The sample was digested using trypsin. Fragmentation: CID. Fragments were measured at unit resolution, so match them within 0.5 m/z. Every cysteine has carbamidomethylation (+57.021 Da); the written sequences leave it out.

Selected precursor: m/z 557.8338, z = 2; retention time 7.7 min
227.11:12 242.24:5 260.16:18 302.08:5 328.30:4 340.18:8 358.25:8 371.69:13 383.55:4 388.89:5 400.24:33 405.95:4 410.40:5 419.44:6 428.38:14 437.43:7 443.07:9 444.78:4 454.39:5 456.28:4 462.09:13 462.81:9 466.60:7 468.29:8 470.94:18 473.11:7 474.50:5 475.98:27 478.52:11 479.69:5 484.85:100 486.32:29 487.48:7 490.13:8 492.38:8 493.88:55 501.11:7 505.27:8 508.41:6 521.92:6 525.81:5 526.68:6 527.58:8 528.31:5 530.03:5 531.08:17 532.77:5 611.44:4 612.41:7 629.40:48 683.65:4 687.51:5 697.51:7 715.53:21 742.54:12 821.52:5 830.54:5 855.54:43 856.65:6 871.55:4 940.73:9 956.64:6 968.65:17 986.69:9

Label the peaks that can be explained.
484.85: b8 2+
629.40: b5
855.54: b7
400.24: b3
486.32: y4
715.53: y6
260.16: y2
470.94: y8-H2O 2+
968.65: b8
428.38: b7 2+
358.25: y6 2+
468.29: y4-H2O
697.51: y6-H2O
612.41: b5-NH3
487.48: y4 iso1
856.65: b7 iso1
242.24: y2-H2O
830.54: y7
611.44: b5-H2O

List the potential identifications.
RKDTKPELK
Posterior probability: 99%

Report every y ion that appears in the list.
y2, y4, y6 and y7.

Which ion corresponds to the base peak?
The ion b8 2+ gives the peak at m/z 484.85; it corresponds to the first 8 residues (RKDTKPEL), charge 2+.